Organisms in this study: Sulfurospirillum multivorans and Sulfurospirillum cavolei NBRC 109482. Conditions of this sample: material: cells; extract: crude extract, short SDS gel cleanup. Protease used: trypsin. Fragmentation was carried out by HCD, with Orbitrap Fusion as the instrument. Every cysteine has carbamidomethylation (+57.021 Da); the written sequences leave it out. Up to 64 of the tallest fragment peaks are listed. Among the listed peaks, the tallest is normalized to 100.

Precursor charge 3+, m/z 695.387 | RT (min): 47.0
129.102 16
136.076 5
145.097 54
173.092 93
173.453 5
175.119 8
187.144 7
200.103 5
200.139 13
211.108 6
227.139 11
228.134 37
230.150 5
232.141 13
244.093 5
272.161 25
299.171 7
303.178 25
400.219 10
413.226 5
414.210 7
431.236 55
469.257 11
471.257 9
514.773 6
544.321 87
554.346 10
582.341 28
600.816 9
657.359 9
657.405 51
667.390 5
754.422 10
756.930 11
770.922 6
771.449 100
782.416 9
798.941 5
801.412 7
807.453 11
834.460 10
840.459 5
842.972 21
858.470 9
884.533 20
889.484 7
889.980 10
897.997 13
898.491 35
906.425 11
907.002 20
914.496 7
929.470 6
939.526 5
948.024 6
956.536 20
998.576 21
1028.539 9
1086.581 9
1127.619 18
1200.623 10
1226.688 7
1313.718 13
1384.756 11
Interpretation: TAVQATKASVENLNLLQAGR [0.99]
Intensity explained: 74% | Bond coverage: 17 of 19 | Precursor neutral mass: 2083.139 Da
What each peak is:
- y1, 175.119
- y2, 232.141
- y3, 303.178
- y4, 431.236
- y5, 544.321
- y6, 657.405
- y8, 884.533
- y9, 998.576
- y10, 1127.619
- y11, 1226.688
- y13, 1384.756
- y14^2+, 756.930
- y15^2+, 807.453
- y16^2+, 842.972
- y17^2+, 907.002
- y18^2+, 956.536
- b2, 173.092
- b3, 272.161
- b4, 400.219
- b5, 471.257
- b9, 858.470
- b11, 1086.581
- b12, 1200.623
- b12^2+, 600.816
- b13, 1313.718
- b13^2+, 657.359
- b15^2+, 770.922
- y4-18, 413.226
- y4-17, 414.210
- y15-17^2+, 798.941
- y16-17^2+, 834.460
- y17-18^2+, 897.997
- y17-17^2+, 898.491
- y18-17^2+, 948.024
- b9-18, 840.459
- b10-18, 939.526
- a2, 145.097
- QA internal, 200.103
- KA internal, 200.139
- VQ internal, 228.134
- TK internal, 230.150
- EN internal, 244.093
- AVQ internal, 299.171